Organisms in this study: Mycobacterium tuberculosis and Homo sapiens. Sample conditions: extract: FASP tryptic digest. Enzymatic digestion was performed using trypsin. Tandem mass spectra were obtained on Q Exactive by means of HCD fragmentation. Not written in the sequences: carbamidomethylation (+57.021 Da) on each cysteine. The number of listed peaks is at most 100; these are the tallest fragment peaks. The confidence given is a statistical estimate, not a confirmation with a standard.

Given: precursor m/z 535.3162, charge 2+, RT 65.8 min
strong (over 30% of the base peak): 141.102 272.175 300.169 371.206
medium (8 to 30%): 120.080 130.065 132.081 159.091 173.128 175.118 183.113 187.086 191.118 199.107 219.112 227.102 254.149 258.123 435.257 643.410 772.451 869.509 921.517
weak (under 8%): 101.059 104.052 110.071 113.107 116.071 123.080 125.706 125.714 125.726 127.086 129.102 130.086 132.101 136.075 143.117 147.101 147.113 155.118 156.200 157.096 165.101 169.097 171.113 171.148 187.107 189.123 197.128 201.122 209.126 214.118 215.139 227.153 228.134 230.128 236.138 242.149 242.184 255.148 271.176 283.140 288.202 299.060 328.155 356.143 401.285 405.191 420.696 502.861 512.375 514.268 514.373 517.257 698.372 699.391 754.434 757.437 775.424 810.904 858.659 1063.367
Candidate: LSPEELLLR
Reliability: 0.99
Other possibilities: none
Modifications: none; Chemical formula: C48H84N12O15; Precursor error: -0.1 ppm; Intensity explained: 17%; Cleavages seen: 7 of 8; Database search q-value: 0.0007; Neutral mass: 1068.618 Da; Order taken from the database: L1-S2
Peaks accounted for: 173.13 a2; 175.12 y1; 183.11 b2-H2O; 201.12 b2; 271.18 y2-NH3; 288.20 y2; 401.29 y3; 435.26 y7^2; 514.37 y4; 643.41 y5; 772.45 y6; 869.51 y7